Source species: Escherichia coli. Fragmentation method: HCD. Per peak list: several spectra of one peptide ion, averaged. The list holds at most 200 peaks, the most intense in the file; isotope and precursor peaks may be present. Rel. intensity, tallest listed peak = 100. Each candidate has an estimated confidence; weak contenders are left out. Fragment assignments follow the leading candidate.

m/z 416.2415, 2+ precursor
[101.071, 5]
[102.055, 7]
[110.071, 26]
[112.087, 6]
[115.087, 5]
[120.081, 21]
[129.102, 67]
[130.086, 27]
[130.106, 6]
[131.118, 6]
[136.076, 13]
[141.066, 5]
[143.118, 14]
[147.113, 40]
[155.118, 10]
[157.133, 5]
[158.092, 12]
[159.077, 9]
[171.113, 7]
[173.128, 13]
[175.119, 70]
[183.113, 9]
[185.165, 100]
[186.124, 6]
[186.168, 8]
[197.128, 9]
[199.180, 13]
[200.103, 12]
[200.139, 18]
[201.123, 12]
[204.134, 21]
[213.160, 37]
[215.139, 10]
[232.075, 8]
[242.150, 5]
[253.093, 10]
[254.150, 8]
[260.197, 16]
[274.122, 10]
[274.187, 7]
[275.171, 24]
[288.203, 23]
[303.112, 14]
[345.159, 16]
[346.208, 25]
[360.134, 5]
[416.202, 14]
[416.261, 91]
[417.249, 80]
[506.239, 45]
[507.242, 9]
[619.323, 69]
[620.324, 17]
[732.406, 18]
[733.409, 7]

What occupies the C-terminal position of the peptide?
Lysine (K)

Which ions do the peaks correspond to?
147.113 = y1 +K, 204.134 = y2 +G, 275.171 = y3 +A, 346.208 = y4 +A, 506.239 = y5 +C[Carbamidomethyl], 619.323 = y6 +I, 732.406 = y7 +L, 213.160 = b2 +VL, 129.102 = y1-H2O, 130.086 = y1-NH3, 186.124 = y2-H2O, 185.165 = a2, 200.103 = int AAG, 232.075 = int C[Carbamidomethyl]A, 274.122 = int IC[Carbamidomethyl], 303.112 = int C[Carbamidomethyl]AA, 345.159 = int IC[Carbamidomethyl]A, 360.134 = int C[Carbamidomethyl]AAG, 416.202 = int IC[Carbamidomethyl]AA, 130.106 = y1-H2O 13C, 186.168 = a2 13C, 507.242 = y5 13C, 620.324 = y6 13C, 733.409 = y7 13C

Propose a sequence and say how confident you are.
1. VLIC[Carbamidomethyl]AAGK (prob. 0.99)

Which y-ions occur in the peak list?
y1, y2, y3, y4, y5, y6 and y7.

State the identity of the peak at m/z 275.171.
Ion y3 is the peak at m/z 275.171: the last 3 residues (AGK), charge 1+.

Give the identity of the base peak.
m/z 185.165 is labelled a2, which refers to the first 2 residues (VL), charge 1+, minus CO.